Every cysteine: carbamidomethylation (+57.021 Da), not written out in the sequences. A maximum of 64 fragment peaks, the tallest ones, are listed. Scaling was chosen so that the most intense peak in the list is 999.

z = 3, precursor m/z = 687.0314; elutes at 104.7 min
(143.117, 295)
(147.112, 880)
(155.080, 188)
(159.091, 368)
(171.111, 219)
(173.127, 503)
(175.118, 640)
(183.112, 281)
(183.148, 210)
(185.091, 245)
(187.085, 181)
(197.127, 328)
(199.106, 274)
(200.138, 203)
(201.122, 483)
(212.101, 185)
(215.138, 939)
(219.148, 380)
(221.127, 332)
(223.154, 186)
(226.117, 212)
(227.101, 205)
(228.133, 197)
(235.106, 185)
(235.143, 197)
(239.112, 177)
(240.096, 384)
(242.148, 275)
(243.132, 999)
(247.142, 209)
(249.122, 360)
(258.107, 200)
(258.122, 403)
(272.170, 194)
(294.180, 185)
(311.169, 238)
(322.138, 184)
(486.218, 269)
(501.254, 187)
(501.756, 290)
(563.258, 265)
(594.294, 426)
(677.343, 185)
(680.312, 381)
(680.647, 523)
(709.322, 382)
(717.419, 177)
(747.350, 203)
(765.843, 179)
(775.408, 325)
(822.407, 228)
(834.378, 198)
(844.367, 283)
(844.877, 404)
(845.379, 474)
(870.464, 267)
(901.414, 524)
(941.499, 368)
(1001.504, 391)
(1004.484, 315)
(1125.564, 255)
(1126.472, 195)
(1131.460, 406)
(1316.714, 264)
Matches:
* LELCNLTADALQNSQLKK, probability 60%
* none of these, probability 40%
Precursor neutral mass: 2058.072 Da
Assigned peaks:
(143.117, 295) unknown
(147.112, 880) y1
(155.080, 188) unknown
(159.091, 368) unknown
(171.111, 219) unknown
(173.127, 503) unknown
(175.118, 640) unknown
(183.112, 281) unknown
(183.148, 210) unknown
(185.091, 245) unknown
(187.085, 181) unknown
(197.127, 328) unknown
(199.106, 274) unknown
(200.138, 203) unknown
(201.122, 483) unknown
(212.101, 185) unknown
(215.138, 939) a2
(219.148, 380) unknown
(221.127, 332) unknown
(223.154, 186) unknown
(226.117, 212) unknown
(227.101, 205) unknown
(228.133, 197) unknown
(235.106, 185) unknown
(235.143, 197) unknown
(239.112, 177) unknown
(240.096, 384) unknown
(242.148, 275) unknown
(243.132, 999) b2
(247.142, 209) unknown
(249.122, 360) unknown
(258.107, 200) unknown
(258.122, 403) unknown
(272.170, 194) unknown
(294.180, 185) unknown
(311.169, 238) unknown
(322.138, 184) unknown
(486.218, 269) unknown
(501.254, 187) unknown
(501.756, 290) unknown
(563.258, 265) unknown
(594.294, 426) unknown
(677.343, 185) unknown
(680.312, 381) unknown
(680.647, 523) unknown
(709.322, 382) unknown
(717.419, 177) y6
(747.350, 203) unknown
(765.843, 179) unknown
(775.408, 325) unknown
(822.407, 228) unknown
(834.378, 198) unknown
(844.367, 283) unknown
(844.877, 404) unknown
(845.379, 474) unknown
(870.464, 267) unknown
(901.414, 524) unknown
(941.499, 368) unknown
(1001.504, 391) unknown
(1004.484, 315) unknown
(1125.564, 255) unknown
(1126.472, 195) unknown
(1131.460, 406) unknown
(1316.714, 264) y12

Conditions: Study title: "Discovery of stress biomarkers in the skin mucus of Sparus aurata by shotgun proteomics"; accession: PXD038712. The analysed material came from Sparus aurata. Recorded for this sample: material: skin mucus; treatment: hypoxia. Proteolysis was carried out with trypsin. What were the spectra measured on? Q Exactive.